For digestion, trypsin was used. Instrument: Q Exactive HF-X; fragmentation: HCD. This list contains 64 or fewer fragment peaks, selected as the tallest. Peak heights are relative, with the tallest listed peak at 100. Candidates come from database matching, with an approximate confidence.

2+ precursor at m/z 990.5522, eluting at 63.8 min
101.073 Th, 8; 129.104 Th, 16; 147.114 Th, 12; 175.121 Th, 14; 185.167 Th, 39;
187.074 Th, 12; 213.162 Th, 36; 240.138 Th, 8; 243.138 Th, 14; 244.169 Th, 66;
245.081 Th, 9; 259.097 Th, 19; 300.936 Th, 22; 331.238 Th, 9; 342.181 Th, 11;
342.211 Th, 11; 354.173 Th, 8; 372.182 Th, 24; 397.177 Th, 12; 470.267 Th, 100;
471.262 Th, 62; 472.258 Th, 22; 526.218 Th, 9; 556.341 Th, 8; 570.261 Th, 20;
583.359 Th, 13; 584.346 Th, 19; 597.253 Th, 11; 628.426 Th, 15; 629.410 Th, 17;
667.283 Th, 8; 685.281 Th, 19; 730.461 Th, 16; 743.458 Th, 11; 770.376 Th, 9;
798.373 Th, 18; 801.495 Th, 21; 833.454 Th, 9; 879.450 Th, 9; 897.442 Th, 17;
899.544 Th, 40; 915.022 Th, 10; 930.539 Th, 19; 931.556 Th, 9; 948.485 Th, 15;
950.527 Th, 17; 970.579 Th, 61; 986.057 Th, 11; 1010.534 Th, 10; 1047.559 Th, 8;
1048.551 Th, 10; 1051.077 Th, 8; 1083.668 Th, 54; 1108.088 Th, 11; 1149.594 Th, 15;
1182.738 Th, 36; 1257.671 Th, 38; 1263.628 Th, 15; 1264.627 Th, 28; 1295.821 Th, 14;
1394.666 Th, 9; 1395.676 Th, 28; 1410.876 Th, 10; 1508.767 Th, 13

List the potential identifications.
(pyro)-QKGSADDIVIAGVDNLLIR - almost certain

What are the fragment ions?
175.121 → y1
628.426 → y5
743.458 → y6
899.544 → y8
970.579 → y9
1083.668 → y10
1182.738 → y11
1295.821 → y12
240.138 → b2
570.261 → b6
685.281 → b7
798.373 → b8
897.442 → b9
1010.534 → b10
583.359 → y11-NH3++
667.283 → b7-H2O
770.376 → a8
101.073 → Imm-Q
Probable second peptide in the scan: VIEELMDTVDSYIPEPK, 2+, precursor 989.50. Ions: y1 147.114, b2 213.162, y2 244.169, y4 470.267, y7 833.454, y8 948.485, y11 1263.628, y12 1394.666